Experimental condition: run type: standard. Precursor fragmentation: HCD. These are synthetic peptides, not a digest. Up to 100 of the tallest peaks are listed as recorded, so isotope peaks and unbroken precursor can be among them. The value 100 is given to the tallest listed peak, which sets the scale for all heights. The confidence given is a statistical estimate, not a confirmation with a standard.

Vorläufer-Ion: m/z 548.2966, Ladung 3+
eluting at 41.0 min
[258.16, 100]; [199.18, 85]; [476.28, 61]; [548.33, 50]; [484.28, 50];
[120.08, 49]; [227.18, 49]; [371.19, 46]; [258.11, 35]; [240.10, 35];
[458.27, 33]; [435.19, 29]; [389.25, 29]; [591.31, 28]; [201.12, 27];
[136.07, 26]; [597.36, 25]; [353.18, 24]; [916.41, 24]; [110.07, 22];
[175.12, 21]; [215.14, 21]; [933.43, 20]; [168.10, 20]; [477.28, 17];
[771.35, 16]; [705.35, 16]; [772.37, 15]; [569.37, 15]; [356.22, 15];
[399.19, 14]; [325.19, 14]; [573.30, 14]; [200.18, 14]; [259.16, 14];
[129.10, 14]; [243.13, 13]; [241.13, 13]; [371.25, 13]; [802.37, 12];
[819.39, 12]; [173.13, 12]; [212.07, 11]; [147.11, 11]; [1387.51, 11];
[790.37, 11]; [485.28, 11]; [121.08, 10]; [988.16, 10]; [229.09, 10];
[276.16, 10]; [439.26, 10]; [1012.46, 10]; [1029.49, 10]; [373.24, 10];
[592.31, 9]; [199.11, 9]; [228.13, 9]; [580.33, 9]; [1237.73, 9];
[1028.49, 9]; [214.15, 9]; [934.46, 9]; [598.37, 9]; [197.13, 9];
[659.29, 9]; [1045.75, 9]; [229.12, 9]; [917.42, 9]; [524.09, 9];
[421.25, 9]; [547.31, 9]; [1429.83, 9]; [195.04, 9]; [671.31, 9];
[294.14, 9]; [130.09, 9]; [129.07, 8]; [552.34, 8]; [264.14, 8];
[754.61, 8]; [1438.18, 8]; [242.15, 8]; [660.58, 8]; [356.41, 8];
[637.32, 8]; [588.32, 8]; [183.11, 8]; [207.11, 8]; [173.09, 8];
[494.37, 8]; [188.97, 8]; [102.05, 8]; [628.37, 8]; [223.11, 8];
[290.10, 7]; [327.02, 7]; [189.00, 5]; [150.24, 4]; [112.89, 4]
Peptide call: LLEQILNNNDSLTR (confidence 0.99)
PTMs: none | Molecular formula: C69H119N21O25 | Bonds covered: 12 of 13 | Neutral mass: 1641.868 Da | Order not shown by the fragments: none
Peak annotations:
102.05,immonium E
173.13,internal SL-CO
175.12,y1
183.11,internal SL-H2O
197.13,internal LT-H2O
199.18,a2
200.18,a2 13C
201.12,internal SL
214.15,internal QI-CO
215.14,internal LT
227.18,b2
228.13,internal LN
229.09,internal NN
242.15,internal QI
243.13,internal LE
258.11,internal EQ
258.16,y2-H2O
259.16,y2-H2O 13C
276.16,y2
353.18,y6²⁺
356.22,b3
371.19,internal LEQ
371.25,y3-H2O
389.25,y3
458.27,y4-H2O
476.28,y4
477.28,y4 13C
484.28,b4
485.28,b4 13C
569.37,a5
573.30,y5-H2O
580.33,b5-NH3
591.31,y5
592.31,y5 13C
597.36,b5
705.35,y6
802.37,y7-NH3
819.39,y7
916.41,y8-NH3
917.42,y8-NH3 13C
933.43,y8
1028.49,y9-H2O
1029.49,y9-NH3